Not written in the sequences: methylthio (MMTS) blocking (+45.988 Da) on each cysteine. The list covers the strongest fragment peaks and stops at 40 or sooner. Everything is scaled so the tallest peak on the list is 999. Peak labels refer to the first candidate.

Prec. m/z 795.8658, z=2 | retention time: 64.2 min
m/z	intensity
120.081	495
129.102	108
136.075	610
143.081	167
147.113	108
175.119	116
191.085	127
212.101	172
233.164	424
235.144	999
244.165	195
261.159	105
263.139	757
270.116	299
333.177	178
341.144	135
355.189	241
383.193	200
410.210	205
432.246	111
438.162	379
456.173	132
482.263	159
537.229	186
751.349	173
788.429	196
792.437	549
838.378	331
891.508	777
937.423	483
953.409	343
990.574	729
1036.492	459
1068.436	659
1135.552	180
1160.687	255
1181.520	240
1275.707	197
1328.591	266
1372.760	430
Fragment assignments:
immonium F: 120.081
y1-H2O: 129.102
immonium Y: 136.075
y1: 147.113
int. FI-CO: 233.164
a2: 235.144
int. FI: 261.159
b2: 263.139
y3: 333.177
b3: 410.210
y4: 432.246
y7: 751.349
y8: 838.378
y9: 953.409
y10: 1068.436
y11: 1181.520
y12: 1328.591
Sequence: YVFIDN[Deamidated]SGCLVDAK (prob. 99%)
Modified residues: deamidation on N6 | Elemental formula: C70H107N15O23S2 | Calculated monoisotopic mass: 1589.7106 Da | Bond coverage: 9 of 13 | Order not fixed by the main ion series: Y1-V2, G8-L10, D12-A13

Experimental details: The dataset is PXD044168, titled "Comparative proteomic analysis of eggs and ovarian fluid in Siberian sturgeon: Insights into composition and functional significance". This one is from Acipenser baerii. Digestion enzyme: trypsin. Recorded on Orbitrap Exploris 480.